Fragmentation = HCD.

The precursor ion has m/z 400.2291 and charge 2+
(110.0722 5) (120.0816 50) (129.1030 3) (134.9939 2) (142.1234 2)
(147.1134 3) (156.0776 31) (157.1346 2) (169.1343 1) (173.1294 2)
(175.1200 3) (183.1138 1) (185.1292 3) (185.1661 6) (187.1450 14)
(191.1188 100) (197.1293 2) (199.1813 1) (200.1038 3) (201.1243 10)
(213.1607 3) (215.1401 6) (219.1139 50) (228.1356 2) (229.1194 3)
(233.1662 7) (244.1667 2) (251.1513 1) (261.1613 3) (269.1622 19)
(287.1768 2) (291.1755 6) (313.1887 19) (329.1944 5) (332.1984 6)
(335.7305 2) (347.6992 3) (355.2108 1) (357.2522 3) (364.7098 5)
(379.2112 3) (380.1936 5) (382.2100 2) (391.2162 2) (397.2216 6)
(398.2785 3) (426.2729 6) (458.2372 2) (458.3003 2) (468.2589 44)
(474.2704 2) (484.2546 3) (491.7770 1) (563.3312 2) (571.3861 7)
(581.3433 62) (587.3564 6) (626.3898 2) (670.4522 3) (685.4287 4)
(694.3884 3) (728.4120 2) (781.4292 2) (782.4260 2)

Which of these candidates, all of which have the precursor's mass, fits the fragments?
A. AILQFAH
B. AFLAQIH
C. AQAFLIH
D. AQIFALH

Option: B; peptide: AFLAQIH.

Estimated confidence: confident
Interpreted peaks: 110.0722 = imm H, 120.0816 = imm F, 156.0776 = y1, 157.1346 = LA-CO internal, 185.1292 = LA internal, 191.1188 = a2, 200.1038 = AQ internal, 219.1139 = b2, 233.1662 = FL-CO internal, 251.1513 = y2-H2O, 261.1613 = FL internal, 269.1622 = y2, 291.1755 = y5++, 313.1887 = LAQ internal, 332.1984 = b3, 364.7098 = y6++, 379.2112 = y3-H2O, 380.1936 = y3-NH3, 397.2216 = y3, 426.2729 = LAQI internal, 468.2589 = y4, 581.3433 = y5, 728.4120 = y6